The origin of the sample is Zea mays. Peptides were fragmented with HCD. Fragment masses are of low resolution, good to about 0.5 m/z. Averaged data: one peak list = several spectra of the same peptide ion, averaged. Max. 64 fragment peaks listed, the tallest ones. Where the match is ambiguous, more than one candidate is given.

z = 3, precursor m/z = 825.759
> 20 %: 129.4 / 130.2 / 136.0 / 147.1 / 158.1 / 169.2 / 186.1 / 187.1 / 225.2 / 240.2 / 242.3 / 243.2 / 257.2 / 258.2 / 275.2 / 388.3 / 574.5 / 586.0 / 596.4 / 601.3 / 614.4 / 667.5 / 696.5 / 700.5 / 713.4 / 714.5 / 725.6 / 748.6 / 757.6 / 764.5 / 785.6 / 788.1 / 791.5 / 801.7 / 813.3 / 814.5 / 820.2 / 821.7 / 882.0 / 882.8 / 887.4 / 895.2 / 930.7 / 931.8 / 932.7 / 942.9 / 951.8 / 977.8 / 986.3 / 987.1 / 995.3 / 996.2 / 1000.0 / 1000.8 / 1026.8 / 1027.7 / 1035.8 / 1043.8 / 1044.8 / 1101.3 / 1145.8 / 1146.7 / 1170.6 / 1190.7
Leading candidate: NAGFSHVIAEDRTDQFLSVLQK (prob. 99%)
Calculated mass: 2474.2554 Da
Explained intensity: 46%
Cleavages seen: 16 of 21
Protein: Phosphoethanolamine N-methyltransferase 1 (PEAMT1, A0A1D6NER6)
Residues: 431-452
Organism: Zea mays
Order not fixed by the main ion series: I8-E10, D11-D14
Interpreted peaks:
- 1043.8: y(18)^2+
- 186.1: b(2)
- 931.8: y(16)^2+
- 995.3: b(18)^2+
- 895.2: b(16)^2+
- 1145.8: y(20)^2+
- 882.0: y(15)^2+
- 713.4: b(7)
- 788.1: y(21)^3+
- 147.1: y(1)
- 951.8: b(17)^2+
- 821.7: b(15)^2+
- 388.3: y(3)
- 725.6: y(12)^2+
- 243.2: b(3)
- 257.2: y(2)-H2O
- 1000.0: y(17)^2+
- 757.6: b(14)^2+
- 614.4: b(6)
- 158.1: a(2)
- 574.5: y(5)
- 275.2: y(2)
- 942.9: b(17)-H2O^2+ or b(17)-NH3^2+
- 169.2: b(2)-NH3
- 1101.3: b(20)^2+
- 225.2: b(3)-H2O
- 714.5: b(7) isotope
- 596.4: b(6)-H2O
- 748.6: b(14)-H2O^2+